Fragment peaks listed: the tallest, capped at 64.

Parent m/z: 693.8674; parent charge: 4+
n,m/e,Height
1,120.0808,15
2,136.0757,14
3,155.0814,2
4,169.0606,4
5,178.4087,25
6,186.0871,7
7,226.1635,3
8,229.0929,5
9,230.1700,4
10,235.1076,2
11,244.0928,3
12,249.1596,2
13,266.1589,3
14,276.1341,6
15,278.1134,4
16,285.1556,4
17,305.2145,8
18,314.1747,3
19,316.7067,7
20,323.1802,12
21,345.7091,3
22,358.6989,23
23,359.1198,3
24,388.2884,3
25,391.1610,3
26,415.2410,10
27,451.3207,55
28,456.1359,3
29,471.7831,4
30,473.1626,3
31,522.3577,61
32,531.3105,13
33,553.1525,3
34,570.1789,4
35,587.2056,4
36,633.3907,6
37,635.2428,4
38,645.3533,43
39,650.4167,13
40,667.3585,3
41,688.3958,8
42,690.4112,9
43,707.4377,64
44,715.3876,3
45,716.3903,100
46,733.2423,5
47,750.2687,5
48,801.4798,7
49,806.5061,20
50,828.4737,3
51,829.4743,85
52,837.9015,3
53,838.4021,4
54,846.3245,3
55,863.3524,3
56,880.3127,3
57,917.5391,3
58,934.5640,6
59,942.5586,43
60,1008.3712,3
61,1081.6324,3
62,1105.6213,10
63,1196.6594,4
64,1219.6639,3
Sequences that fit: {"(+304.21)-PENAIIYNNNEDFQVGQAK(+304.21)": "99%"}
Modifications: a TMTpro tag on the N-terminus and a TMTpro tag on K19
Chemical formula: C110[13C]14H192N28[15N]4O39
Mass error: +1.1 ppm
Matched intensity: 80%
Cleavages seen: 15 of 18
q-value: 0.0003
Protein: Transketolase (TKT, P29401)
Precursor neutral mass: 2771.440 Da
Stretches of unproven order: P1-E2, N9-E11
Assigned peaks:
ion	m/z
y1	451.3207
y1++	226.1635
y2	522.3577
y3	650.4167
y4	707.4377
y5	806.5061
y6	934.5640
y7	1081.6324
y8	1196.6594
b2	531.3105
b3	645.3533
b4	716.3903
b5	829.4743
b6	942.5586
b7	1105.6213
b8	1219.6639
y3-NH3	633.3907
y4-NH3	690.4112
y4-NH3++	345.7091
y6-NH3	917.5391
a4	688.3958
a5	801.4798
internal NA	186.0871
internal NN	229.0929
internal EN	244.0928
internal FQ	276.1341
internal YN	278.1134
internal QVG	285.1556
internal NED	359.1198
internal DFQ	391.1610
internal NNED	473.1626
F immonium	120.0808
Y immonium	136.0757
cleaved tag	305.2145

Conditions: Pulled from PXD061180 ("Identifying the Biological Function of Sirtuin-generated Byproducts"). The origin of the sample is Homo sapiens. The peptides come from proteins digested with trypsin. Data were collected with HCD fragmentation on Orbitrap Fusion Lumos.